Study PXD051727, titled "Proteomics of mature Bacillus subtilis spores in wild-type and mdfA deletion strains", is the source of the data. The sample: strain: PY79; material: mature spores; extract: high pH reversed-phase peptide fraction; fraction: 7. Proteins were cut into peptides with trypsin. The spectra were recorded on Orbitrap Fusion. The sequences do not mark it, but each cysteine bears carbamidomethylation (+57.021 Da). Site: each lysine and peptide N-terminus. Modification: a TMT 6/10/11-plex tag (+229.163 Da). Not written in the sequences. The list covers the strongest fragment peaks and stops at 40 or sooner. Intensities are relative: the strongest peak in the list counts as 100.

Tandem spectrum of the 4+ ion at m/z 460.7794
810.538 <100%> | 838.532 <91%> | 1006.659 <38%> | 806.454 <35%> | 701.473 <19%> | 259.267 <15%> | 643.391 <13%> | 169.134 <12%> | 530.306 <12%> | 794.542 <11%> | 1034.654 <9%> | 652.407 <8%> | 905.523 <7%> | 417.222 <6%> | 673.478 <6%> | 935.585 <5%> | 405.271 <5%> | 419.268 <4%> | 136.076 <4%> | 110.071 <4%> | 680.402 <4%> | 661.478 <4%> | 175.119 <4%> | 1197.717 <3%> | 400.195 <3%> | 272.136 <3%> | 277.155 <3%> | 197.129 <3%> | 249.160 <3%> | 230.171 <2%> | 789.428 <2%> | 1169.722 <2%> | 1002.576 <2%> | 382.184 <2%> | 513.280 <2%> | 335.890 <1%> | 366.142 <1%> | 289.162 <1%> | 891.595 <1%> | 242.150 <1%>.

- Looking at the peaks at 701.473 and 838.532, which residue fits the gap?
  Subtraction gives 137.059, which matches the residue mass of histidine (H) (137.059).

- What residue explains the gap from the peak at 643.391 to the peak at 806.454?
  A residue mass of 163.063, that of tyrosine (Y), matches the observed gap of 163.063.

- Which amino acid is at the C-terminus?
  R, that is, arginine.

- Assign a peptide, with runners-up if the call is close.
  1. KGGHPVYLIQNR | 0.99

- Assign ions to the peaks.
  m/z 110.071: immonium H
m/z 136.076: immonium Y
m/z 169.134: internal-PV-CO
m/z 175.119: y1
m/z 197.129: internal-PV
m/z 230.171: cleaved tag
m/z 242.150: internal-IQ
m/z 249.160: internal-YL-CO
m/z 272.136: y2-NH3
m/z 277.155: internal-YL
m/z 289.162: y2
m/z 400.195: y3-NH3
m/z 417.222: y3
m/z 513.280: y4-NH3
m/z 530.306: y4
m/z 643.391: y5
m/z 673.478: a3
m/z 701.473: b3
m/z 789.428: y6-NH3
m/z 806.454: y6
m/z 810.538: a4
m/z 838.532: b4
m/z 905.523: y7
m/z 935.585: b5
m/z 1002.576: y8
m/z 1006.659: a6
m/z 1034.654: b6
m/z 1169.722: a7
m/z 1197.717: b7

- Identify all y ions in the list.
  y1, y2, y3, y4, y5, y6, y7 and y8.

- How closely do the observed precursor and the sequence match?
  The expected m/z is 460.7794, making the error 0.0 ppm.

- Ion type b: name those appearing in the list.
  b3, b4, b5, b6 and b7.

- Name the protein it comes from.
  Sporulation protein YpeB (ypeB, P38490), residues 274 to 285.